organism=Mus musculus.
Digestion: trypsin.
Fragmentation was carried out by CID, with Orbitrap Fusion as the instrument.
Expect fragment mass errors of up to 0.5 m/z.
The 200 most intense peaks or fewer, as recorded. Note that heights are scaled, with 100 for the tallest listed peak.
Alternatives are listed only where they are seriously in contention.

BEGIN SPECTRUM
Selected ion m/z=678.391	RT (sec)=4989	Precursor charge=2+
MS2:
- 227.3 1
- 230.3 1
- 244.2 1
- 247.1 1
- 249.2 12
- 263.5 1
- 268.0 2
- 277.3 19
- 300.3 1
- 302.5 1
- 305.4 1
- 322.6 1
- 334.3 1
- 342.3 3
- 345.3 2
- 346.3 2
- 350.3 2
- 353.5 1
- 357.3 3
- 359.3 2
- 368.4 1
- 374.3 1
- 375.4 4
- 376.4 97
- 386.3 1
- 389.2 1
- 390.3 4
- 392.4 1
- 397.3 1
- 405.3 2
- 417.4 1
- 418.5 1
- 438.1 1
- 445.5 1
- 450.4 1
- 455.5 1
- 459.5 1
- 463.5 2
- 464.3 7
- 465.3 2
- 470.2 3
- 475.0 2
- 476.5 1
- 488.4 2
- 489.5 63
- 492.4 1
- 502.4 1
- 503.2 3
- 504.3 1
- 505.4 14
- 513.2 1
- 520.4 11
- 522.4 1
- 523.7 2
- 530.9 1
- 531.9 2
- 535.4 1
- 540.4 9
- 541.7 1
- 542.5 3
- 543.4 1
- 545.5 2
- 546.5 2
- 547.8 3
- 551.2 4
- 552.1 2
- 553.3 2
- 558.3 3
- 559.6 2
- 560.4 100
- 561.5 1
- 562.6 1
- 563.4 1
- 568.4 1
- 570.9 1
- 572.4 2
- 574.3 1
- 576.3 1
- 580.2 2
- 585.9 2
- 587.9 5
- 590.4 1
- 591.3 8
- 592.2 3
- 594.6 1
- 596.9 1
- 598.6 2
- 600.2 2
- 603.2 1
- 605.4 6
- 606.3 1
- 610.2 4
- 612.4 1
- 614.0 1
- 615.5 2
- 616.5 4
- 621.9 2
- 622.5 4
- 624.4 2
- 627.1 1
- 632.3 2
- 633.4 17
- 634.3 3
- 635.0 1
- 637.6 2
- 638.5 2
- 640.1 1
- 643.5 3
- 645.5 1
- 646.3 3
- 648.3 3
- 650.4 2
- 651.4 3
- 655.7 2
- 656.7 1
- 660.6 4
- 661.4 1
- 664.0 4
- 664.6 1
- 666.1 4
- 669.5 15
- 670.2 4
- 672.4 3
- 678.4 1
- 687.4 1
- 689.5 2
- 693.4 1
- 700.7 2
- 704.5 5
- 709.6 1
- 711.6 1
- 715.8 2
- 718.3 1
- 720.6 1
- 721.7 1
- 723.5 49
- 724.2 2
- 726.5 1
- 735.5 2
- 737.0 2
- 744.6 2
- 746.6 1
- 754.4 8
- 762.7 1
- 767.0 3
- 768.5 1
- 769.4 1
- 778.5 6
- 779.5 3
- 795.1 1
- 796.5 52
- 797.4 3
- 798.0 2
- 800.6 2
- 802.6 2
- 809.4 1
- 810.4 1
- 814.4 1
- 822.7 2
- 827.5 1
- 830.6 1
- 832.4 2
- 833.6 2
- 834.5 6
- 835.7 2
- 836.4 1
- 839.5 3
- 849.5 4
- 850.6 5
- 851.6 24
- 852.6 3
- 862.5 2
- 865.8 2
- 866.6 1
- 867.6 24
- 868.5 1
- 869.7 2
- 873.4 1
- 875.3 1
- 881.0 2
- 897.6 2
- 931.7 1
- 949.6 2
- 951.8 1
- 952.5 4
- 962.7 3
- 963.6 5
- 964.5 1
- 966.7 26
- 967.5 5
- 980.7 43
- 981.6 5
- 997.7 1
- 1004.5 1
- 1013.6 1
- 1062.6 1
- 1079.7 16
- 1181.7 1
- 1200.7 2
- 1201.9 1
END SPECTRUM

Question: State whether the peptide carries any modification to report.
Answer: Yes, report a TMT 6/10/11-plex tag on K9.

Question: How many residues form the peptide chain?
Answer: It contains 9 residues.

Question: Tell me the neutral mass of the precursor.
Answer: Result 1354.767 Da; calc: (m/z − 1.00728) × 2.

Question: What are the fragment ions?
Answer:
m/z 560.4: y3
m/z 376.4: y1
m/z 489.5: y2
m/z 796.5: b6
m/z 723.5: y4
m/z 980.7: b8
m/z 966.7: y6
m/z 851.6: y5
m/z 867.6: b7
m/z 277.3: b2
m/z 633.4: b5
m/z 1079.7: y7
m/z 669.5: precursor-H2O++
m/z 505.4: b4
m/z 249.2: a2
m/z 540.4: y7++
m/z 605.4: a5
m/z 778.5: b6-H2O
m/z 981.6: b8 iso1
m/z 967.5: y6 iso1
m/z 963.6: b8-NH3
m/z 850.6: b7-NH3
m/z 390.3: b3
m/z 616.5: b5-NH3
m/z 849.5: b7-H2O
m/z 634.3: b5 iso1
m/z 797.4: b6 iso1
m/z 962.7: b8-H2O
m/z 542.5: y3-H2O
m/z 852.6: y5 iso1
m/z 615.5: b5-H2O
m/z 359.3: y1-NH3
m/z 949.6: y6-NH3
m/z 868.5: b7 iso1
m/z 543.4: y3-H2O iso1
m/z 561.5: y3 iso1
m/z 964.5: b8-NH3 iso1

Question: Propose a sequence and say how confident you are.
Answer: {"YLLDQYALK(+229.16)": "99%"}

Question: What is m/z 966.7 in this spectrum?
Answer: m/z 966.7 is assigned as y6, that is, the last 6 residues (DQYALK), charge 1+.

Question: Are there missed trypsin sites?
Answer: No site was missed.

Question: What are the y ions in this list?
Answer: y1, y2, y3, y4, y5, y6 and y7.

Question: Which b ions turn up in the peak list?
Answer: b2, b3, b4, b5, b6, b7 and b8.